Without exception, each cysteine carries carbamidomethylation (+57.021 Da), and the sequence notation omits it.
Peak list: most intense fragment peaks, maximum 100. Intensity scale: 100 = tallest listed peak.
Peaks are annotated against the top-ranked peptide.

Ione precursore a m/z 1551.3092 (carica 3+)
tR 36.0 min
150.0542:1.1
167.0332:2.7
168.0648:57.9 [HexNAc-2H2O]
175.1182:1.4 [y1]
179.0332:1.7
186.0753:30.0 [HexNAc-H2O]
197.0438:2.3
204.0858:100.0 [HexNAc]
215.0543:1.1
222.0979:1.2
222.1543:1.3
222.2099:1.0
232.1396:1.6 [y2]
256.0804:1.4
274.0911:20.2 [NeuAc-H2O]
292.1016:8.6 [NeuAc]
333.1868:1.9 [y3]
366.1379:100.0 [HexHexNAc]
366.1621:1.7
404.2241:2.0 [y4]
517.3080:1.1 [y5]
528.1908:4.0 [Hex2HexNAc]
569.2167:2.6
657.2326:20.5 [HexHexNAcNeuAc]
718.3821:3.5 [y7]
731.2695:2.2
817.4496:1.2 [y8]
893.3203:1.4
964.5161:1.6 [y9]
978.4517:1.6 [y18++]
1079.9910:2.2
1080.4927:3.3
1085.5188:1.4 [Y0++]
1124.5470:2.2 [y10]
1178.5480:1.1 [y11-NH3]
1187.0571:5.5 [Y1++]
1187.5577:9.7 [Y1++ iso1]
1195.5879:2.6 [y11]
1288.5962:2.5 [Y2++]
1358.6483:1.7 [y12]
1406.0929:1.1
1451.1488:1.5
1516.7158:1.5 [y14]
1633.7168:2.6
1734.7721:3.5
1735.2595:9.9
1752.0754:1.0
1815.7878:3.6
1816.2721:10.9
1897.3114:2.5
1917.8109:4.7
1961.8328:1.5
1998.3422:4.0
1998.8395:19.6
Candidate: ITPNNN[+2481.8886]GTYACFVSNLATGR (good)
Modified residues: an N-glycan of composition HexNAc6Hex6NeuAc1 on N6 | Monoisotopic mass: 4650.9159 Da | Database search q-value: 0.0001

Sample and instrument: Digestion: trypsin. Precursors were fragmented using HCD.